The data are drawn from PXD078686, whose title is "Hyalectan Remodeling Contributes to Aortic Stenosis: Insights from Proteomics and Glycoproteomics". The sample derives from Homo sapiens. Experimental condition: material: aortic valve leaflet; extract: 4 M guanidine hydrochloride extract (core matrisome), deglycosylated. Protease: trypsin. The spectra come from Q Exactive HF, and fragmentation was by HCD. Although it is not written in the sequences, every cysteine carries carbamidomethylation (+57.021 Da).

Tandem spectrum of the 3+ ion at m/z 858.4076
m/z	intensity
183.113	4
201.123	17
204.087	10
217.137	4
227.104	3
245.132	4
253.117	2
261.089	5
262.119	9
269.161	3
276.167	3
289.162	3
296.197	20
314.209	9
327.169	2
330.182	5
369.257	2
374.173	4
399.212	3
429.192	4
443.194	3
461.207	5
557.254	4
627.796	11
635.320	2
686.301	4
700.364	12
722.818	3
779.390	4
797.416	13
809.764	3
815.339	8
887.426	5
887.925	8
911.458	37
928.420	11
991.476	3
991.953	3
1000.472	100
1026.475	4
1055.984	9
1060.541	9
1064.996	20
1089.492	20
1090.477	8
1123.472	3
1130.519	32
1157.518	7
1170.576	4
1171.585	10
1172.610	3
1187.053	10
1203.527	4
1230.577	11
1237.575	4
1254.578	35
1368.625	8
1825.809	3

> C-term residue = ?
R, that is, arginine.

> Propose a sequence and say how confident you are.
- LSLMEPESEFRDIDNPPAEVER: 99%

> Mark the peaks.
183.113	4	b2-H2O
201.123	17	b2
204.087	10	?
217.137	4	int. LM-CO
227.104	3	int. EP
245.132	4	int. LM
253.117	2	?
261.089	5	int. ME
262.119	9	?
269.161	3	?
276.167	3	?
289.162	3	?
296.197	20	b3-H2O
314.209	9	b3
327.169	2	?
330.182	5	?
369.257	2	?
374.173	4	int. LME
399.212	3	y7++
429.192	4	?
443.194	3	?
461.207	5	int. SLME
557.254	4	?
627.796	11	y11++
635.320	2	?
686.301	4	?
700.364	12	y6
722.818	3	?
779.390	4	y13++
797.416	13	y7
809.764	3	?
815.339	8	?
887.426	5	b8
887.925	8	?
911.458	37	y8
928.420	11	b16-H2O++
991.476	3	y17-H2O++
991.953	3	y17-NH3++
1000.472	100	y17++
1026.475	4	y9
1055.984	9	y18-H2O++
1060.541	9	?
1064.996	20	y18++
1089.492	20	?
1090.477	8	?
1123.472	3	?
1130.519	32	y19++
1157.518	7	?
1170.576	4	?
1171.585	10	?
1172.610	3	?
1187.053	10	y20++
1203.527	4	?
1230.577	11	y21++
1237.575	4	y11-NH3
1254.578	35	y11
1368.625	8	?
1825.809	3	?

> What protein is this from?
Perilipin-1 (PLIN1, O60240), residues 407 to 428.